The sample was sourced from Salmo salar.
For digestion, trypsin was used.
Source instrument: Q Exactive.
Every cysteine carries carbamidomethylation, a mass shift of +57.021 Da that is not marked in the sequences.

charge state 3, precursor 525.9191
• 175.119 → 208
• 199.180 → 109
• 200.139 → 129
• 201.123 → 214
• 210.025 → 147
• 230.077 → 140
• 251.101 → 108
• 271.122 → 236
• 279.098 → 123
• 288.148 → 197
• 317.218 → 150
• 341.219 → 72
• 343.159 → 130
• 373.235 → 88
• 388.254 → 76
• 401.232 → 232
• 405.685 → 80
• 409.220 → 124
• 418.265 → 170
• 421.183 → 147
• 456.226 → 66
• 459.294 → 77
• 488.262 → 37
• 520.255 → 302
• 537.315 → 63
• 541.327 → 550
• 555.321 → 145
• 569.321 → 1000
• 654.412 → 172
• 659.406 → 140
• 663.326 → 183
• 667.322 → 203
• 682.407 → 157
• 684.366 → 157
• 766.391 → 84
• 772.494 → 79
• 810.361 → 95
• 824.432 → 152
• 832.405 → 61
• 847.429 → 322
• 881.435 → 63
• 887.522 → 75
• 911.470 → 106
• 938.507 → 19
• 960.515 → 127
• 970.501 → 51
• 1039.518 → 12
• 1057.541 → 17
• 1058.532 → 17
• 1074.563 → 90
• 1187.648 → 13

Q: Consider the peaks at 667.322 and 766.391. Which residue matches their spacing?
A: The interval measures 99.069 and matches valine (V), residue mass 99.068.

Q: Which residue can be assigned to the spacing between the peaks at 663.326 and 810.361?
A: Peak-to-peak difference 147.035; matches methionine (M) with oxidation, residue mass 147.035.

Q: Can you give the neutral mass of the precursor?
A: 1574.735 Da, which is the difference m/z − 1.00728 multiplied by 3.

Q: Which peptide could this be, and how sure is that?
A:
1) FDRPFM(ox)VFVMDR [99%]

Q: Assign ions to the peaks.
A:
175.119	y1
421.183	y3
520.255	y4
667.322	y5
766.391	y6
663.326	b5
810.361	b6
405.685	b6^2
Probable second peptide in the scan: YDLSLAALGK/2 at m/z 525.80, with b2 279.098, y3 317.218, y4 388.254, y5 459.294, y7 659.406, y8 772.494, y9 887.522